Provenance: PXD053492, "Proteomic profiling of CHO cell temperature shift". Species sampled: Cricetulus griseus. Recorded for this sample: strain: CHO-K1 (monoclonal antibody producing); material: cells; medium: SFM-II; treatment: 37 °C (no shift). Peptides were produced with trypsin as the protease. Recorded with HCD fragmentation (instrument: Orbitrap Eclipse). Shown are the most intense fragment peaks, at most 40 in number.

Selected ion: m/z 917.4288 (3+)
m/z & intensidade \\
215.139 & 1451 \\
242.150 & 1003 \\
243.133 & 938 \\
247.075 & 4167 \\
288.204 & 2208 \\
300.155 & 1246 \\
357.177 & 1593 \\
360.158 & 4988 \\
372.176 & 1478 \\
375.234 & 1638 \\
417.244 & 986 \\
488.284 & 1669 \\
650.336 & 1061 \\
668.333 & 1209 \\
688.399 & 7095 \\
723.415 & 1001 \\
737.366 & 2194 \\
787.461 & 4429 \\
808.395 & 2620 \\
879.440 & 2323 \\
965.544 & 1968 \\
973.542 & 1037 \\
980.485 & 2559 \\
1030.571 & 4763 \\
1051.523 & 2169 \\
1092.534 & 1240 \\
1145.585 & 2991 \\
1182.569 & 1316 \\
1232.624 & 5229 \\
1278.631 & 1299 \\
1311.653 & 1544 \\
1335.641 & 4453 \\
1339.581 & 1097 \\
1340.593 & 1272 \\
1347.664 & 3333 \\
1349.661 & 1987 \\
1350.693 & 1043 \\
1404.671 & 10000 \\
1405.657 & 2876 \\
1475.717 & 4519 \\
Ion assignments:
- 808.395: y8
- 980.485: y10
- 879.440: y9
- 737.366: y7
- 1051.523: y11
- 1182.569: b10
- 650.336: y6
Proposed sequence: EKLCYVALDFEQEMATAASSSSLEK
Confidence in the match: good, 90%
Mods: none; Precursor mass error: -6.6 ppm; Explained intensity: 14%; Bond coverage: 7 of 24; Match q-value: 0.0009